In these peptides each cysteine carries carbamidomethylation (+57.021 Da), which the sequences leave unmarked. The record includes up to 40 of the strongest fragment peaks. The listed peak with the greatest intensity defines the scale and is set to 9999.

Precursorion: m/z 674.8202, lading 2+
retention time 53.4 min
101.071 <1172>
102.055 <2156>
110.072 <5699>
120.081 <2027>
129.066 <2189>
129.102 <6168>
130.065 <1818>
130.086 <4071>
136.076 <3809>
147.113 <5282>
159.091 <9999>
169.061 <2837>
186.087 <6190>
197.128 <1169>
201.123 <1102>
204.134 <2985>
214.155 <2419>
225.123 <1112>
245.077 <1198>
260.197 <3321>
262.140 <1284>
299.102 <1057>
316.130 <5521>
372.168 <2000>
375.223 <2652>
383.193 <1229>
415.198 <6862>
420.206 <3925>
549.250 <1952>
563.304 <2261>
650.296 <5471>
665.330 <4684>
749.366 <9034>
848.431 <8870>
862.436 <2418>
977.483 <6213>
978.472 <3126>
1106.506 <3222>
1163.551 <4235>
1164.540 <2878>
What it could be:
1. GQWEVVTESEGK (near certain, 99%)
Matched intensity: 66%
Bonds covered: 9 of 11
From protein: Flavin-containing monooxygenase 5 (FMO5, P49326)
Taxon: Homo sapiens
Observed mass: 1347.626 Da
Peak assignments:
101.071 <1172> <Imm-Q>
102.055 <2156> <Imm-E>
110.072 <5699> <unassigned>
120.081 <2027> <unassigned>
129.066 <2189> <unassigned>
129.102 <6168> <y1-H2O>
130.065 <1818> <unassigned>
130.086 <4071> <y1-NH3>
136.076 <3809> <unassigned>
147.113 <5282> <y1>
159.091 <9999> <Imm-W>
169.061 <2837> <b2-NH3>
186.087 <6190> <b2>
197.128 <1169> <unassigned>
201.123 <1102> <int VT>
204.134 <2985> <y2>
214.155 <2419> <unassigned>
225.123 <1112> <unassigned>
245.077 <1198> <unassigned>
260.197 <3321> <unassigned>
262.140 <1284> <unassigned>
299.102 <1057> <unassigned>
316.130 <5521> <int WE>
372.168 <2000> <b3>
375.223 <2652> <unassigned>
383.193 <1229> <unassigned>
415.198 <6862> <int WEV>
420.206 <3925> <y4>
549.250 <1952> <y5>
563.304 <2261> <unassigned>
650.296 <5471> <y6>
665.330 <4684> <unassigned>
749.366 <9034> <y7>
848.431 <8870> <y8>
862.436 <2418> <unassigned>
977.483 <6213> <y9>
978.472 <3126> <unassigned>
1106.506 <3222> <unassigned>
1163.551 <4235> <y10>
1164.540 <2878> <unassigned>

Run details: The sample was sourced from Homo sapiens. Recorded for this sample: method: Q Exactive, LC-MS/MS. Ion dissociation was performed by HCD.